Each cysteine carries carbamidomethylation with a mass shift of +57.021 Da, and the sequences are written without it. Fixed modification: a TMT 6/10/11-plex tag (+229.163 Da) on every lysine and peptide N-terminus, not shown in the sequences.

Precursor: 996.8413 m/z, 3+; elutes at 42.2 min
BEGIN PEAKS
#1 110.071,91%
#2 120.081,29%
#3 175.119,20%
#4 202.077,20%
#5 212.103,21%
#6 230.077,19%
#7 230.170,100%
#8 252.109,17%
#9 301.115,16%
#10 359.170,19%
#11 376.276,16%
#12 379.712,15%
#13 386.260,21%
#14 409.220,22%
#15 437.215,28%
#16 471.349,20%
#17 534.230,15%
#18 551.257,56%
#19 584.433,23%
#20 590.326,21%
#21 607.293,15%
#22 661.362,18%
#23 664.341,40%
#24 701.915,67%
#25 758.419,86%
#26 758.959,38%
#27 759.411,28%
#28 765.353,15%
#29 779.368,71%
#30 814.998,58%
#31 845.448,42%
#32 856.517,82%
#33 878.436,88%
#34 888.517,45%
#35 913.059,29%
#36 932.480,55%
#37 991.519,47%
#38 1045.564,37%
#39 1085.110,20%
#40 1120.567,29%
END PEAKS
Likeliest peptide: FDDTNPEKEEQEFVDSIMK
Assignment confidence: 0.60
Observed mass: 2987.502 Da
Identified fragments:
m/z 376.276: y1
m/z 607.293: b3
m/z 590.326: y8-H2O++
m/z 120.081: Imm-F
m/z 230.170: intact tag

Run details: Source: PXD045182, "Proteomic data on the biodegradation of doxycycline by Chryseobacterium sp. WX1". Sample: Chryseobacterium sp. P567. The sample: strain: WX1; material: cells; time: 24 h; medium: doxycycline degradation medium. Digestion: trypsin. MS instrument: Orbitrap Exploris 480 | fragmentation: HCD.